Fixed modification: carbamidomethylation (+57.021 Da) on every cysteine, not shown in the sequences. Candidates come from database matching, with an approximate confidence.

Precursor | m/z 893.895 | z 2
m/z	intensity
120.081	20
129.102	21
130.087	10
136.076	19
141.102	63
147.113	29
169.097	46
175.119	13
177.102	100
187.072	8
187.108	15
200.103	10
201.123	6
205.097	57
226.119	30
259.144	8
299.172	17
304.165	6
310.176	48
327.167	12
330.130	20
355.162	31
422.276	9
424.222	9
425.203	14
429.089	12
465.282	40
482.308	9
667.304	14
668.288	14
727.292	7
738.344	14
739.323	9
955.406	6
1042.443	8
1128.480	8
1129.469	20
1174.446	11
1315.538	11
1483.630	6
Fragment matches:
| m/z | ion |
|---|---|
| 147.113 | y1 +K |
| 310.176 | y2 +Y |
| 425.203 | y3 +N[Deamidated] |
| 668.288 | y6 +GGE |
| 739.323 | y7 +A |
| 955.406 | y9 +SE |
| 1042.443 | y10 +S |
| 1129.469 | y11 +S |
| 1315.538 | y13 +GE |
| 1483.630 | y15 +PA |
| 205.097 | b2 +GF |
| 304.165 | b3 +V |
| 129.102 | y1-H2O |
| 130.087 | y1-NH3 |
| 177.102 | a2 |
| 141.102 | internal-PA-CO |
| 169.097 | internal-PA |
| 187.072 | internal-GE |
| 226.119 | internal-PAG |
| 355.162 | internal-PAGE |
| 120.081 | F immonium |
| 136.076 | Y immonium |
Candidate peptides:
1. GFVPAGESSSEAGGEN[Deamidated]YK - 99%
Mods: deamidation on N16; Formula: C76H111N19O31; Monoisotopic mass: 1785.7693 Da; Intensity explained: 71%; From protein: Latent-transforming growth factor beta-binding protein 1 (LTBP1, Q14766); Order not fixed by the main ion series: G1-F2, P4-A5, G6-E7, S10-E11, G13-E15

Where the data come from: Species sampled: Homo sapiens. The sample: clinical group: histologically normal; time: adult; material: platelets; extract: basic reversed-phase peptide fractionation; method: basic reversed-phase fractionation, LTQ Orbitrap Velos; fraction: 25. Digested with trypsin. Fragmentation used: HCD.